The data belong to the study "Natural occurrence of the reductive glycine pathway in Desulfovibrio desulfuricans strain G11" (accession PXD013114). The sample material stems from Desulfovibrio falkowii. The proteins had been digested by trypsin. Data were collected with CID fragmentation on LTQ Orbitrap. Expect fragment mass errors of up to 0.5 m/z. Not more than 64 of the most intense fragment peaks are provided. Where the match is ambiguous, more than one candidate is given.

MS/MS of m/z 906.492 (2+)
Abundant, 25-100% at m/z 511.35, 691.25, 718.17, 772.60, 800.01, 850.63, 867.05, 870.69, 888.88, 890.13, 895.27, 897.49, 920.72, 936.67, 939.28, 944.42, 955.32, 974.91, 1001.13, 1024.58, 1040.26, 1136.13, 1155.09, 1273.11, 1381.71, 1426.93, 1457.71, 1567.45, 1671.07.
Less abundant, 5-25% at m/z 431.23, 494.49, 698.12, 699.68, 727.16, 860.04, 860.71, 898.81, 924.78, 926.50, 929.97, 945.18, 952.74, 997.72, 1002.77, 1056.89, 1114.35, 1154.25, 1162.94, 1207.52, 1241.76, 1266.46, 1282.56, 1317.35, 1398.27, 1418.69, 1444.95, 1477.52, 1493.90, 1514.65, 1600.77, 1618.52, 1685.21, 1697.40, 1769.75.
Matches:
#1 LVFAPGLLGATNSPNANR [firm]
Modified residues: none | Elemental formula: C80H130N24O24 | Theoretical neutral mass: 1810.9690 Da | Share of listed intensity explained: 20% | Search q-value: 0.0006 | Source protein: Aldehyde ferredoxin oxidoreductase C-terminal domain-containing protein (Defa_04250, A0ABQ0E5E6) | Residues the ladder does not order: L1-F3, P5-L7, A10-T11, N12-S13, P14-R18
Peak assignments: y7 = 772.60; y9 = 944.42; y10 = 1001.13; y11 = 1114.35; y14 = 1381.71; y14^2 = 691.25; y15^2 = 727.16; b4 = 431.23; b13 = 1241.76; y9-18 = 926.50; precursor-18^2 = 897.49